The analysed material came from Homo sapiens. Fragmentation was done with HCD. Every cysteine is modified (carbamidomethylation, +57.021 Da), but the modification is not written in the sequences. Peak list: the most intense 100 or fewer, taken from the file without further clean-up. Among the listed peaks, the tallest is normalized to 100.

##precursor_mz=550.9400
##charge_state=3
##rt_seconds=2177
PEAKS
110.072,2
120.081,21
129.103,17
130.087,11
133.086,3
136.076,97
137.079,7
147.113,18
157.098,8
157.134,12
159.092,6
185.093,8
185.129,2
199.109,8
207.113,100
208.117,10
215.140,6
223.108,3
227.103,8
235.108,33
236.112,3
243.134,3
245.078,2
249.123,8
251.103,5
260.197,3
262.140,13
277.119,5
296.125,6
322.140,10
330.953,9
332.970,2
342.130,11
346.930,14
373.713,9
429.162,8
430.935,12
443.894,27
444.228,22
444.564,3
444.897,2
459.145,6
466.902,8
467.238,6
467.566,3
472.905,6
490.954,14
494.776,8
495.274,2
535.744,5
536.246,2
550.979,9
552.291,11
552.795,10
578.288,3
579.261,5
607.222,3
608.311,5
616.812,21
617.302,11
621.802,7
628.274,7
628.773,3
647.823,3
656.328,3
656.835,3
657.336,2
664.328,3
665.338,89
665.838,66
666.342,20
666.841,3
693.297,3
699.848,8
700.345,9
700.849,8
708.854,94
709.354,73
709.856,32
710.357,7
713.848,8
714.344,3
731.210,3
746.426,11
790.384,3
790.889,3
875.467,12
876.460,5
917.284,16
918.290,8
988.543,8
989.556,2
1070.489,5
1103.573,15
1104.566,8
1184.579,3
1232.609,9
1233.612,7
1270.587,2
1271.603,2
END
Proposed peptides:
1. AYSPEDLEERKNSL (99%)
Modified residues: none; Elemental formula: C70H111N19O27; Monoisotopic mass: 1649.7897 Da; Precursor error: +5.1 ppm; Bonds covered: 8 of 13; Taxon: Homo sapiens; Neutral mass: 1649.798 Da
Peaks accounted for: a2 207.113 | immonium Y 136.076 | y12^2 708.854 | y11^2 665.338 | y12^2 isotope 709.354 | y11^2 isotope 665.838 | b2 235.108 | y12^2 2nd isotope 709.856 | y11^3 443.894 | y11^3 isotope 444.228 | y10^2 616.812 | y11^2 2nd isotope 666.342 | y9 1103.573 | y7 875.467 | internal PED 342.130 | b3 322.140 | a2 isotope 208.117 | y12-17^2 700.345 | y10 1232.609 | y6^2 373.713 | internal SP 185.093 | y12-18^2 699.848 | internal PE 227.103 | internal SP-28 157.098 | y8 988.543 | internal SPED 429.162 | y8^2 494.776 | internal PE-28 199.109 | y12-17^2 isotope 700.849 | immonium Y isotope 137.079 | y12^2 3rd isotope 710.357 | y10 isotope 1233.612 | y12^3 472.905 | internal LE-28 215.140 | internal YS 251.103 | y11^2 3rd isotope 666.841 | y13^2 isotope 790.889 | b2 isotope 236.112 | y11^3 2nd isotope 444.564 | y11-18^2 isotope 656.835 | internal YS-28 223.108 | y13^2 790.384 | y11-18^2 656.328 | internal LE 243.134 | y11-18^2 2nd isotope 657.336 | internal ED 245.078 | y8^2 isotope 495.274 | y11^3 3rd isotope 444.897